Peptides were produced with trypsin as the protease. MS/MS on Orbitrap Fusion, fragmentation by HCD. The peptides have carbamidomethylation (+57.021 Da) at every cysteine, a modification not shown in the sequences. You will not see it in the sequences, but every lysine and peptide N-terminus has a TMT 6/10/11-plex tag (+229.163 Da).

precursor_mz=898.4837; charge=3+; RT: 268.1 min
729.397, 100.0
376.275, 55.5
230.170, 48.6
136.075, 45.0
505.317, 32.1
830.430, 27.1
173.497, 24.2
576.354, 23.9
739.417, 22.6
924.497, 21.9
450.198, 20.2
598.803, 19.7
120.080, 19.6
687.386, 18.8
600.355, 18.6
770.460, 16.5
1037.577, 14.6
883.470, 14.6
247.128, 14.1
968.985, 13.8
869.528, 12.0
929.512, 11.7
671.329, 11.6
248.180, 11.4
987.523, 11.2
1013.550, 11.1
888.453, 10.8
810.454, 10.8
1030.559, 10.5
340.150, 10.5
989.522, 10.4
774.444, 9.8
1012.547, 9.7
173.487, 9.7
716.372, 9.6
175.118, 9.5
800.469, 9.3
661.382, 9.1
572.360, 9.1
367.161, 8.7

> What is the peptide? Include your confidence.
EAGIEPGPDTYLALLNAYAEK - 99%

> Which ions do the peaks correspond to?
376.275 = y1 +K | 505.317 = y2 +E | 576.354 = y3 +A | 739.417 = y4 +Y | 810.454 = y5 +A | 924.497 = y6 +N | 1037.577 = y7 +L | 600.355 = b4 | 729.397 = b5 +E | 883.470 = b7 +PG | 572.360 = a4 | 367.161 = int. PGPD | 136.075 = imm(Y) | 230.170 = intact tag
Another precursor seems to contribute: LLGDAAVSFTENCVVGIQANTER/3 at m/z 898.46, with 175.118 = y1 | 770.460 = b6 | 869.528 = b7 | 888.453 = y8 | 987.523 = y9